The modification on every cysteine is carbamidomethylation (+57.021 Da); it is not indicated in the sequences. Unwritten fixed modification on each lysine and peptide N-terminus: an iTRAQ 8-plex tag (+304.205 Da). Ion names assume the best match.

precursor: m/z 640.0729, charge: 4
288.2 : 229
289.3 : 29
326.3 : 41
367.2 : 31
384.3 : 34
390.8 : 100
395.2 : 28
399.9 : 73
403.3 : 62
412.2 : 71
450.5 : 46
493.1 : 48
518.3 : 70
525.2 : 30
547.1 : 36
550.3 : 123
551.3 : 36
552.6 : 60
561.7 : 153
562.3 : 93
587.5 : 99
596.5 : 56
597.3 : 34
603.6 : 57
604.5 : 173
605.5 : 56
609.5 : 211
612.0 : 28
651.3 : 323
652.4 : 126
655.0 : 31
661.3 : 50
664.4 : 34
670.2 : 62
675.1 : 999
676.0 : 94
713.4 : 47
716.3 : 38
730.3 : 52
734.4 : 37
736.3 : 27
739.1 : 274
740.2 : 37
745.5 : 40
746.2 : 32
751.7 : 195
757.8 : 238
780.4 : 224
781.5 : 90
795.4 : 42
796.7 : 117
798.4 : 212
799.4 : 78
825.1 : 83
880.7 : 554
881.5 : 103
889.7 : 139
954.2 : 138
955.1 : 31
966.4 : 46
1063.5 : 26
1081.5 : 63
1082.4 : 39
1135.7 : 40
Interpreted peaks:
288.2 → y2+
403.3 → y3+
518.3 → b6++
550.3 → y4+
551.3 → y4+ iso1
561.7 → b7++
651.3 → y5+ or b3+
675.1 → b9++
739.1 → b10++
780.4 → y6-H2O+
781.5 → y6-H2O+ iso1
796.7 → b11++
798.4 → y6+
799.4 → y6+ iso1
825.1 → b12++
880.7 → b13++
954.2 → b14++ or y16++
966.4 → y8+
1063.5 → y9-H2O+
1081.5 → y9+
1082.4 → y9+ iso1
1135.7 → b17++
Match: CSVIRDSLLQDGE(-18.01)FTM(+15.99)DLR [0.60]; else CSVIRDSLLQDGEFT(-18.01)M(+15.99)DLR [0.15]; else CSVIRDSLLQD(-18.01)GEFTM(+15.99)DLR [0.10]
The fragments leave the site open.
Protein match: Profilin-1 (Pfn1, P62963) | Residues: 71-89

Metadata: organism=Rattus rattus. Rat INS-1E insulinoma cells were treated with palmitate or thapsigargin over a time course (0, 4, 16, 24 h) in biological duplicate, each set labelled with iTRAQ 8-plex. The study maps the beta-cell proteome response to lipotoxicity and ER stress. Recorded for this sample: material: INS-1E insulinoma cells; strain: INS-1E. Digestion was done with trypsin. Instrument: LTQ Orbitrap Velos, CID. Fragment m/z values are accurate only to about 0.5.